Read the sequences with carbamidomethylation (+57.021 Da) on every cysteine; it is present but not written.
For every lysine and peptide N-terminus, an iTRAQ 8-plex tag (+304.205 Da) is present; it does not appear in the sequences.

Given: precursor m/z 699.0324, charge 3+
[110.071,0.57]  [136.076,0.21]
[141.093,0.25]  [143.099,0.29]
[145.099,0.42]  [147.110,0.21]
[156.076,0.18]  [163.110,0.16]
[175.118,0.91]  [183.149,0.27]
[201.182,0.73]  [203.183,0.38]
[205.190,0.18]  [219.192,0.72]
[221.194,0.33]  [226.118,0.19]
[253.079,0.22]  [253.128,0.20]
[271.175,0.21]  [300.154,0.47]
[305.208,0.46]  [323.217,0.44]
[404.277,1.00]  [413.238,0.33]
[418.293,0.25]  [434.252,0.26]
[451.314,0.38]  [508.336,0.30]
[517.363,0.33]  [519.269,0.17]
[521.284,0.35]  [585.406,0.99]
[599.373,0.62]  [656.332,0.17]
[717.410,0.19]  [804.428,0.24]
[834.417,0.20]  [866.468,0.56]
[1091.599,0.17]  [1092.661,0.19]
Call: ESPVSPGAAEPLHMVNR, probability 99%
PTMs: only the fixed ones
Precursor error: -3.9 ppm
Cleavages seen: 8 of 16
Protein: Peptidase M13 N-terminal domain-containing protein (C7M84_011757, A0A423T0G7)
Location: 391-407
Order not shown by the fragments: P3-V4, P6-E10, P11-L12, M14-N16
Assignments: immonium H at 110.071, y1 at 175.118, int PGA at 226.118, b1 at 434.252, y4 at 519.269, b2 at 521.284, y5 at 656.332, b4 at 717.410, b5 at 804.428, y7 at 866.468

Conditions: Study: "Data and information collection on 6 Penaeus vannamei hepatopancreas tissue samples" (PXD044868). Source organism: Penaeus vannamei. Sample conditions: material: hepatopancreas; treatment: white spot syndrome virus infection; time: 12 h post infection. The peptides result from digestion with trypsin. The mass spectrometer used for acquisition was Q Exactive HF.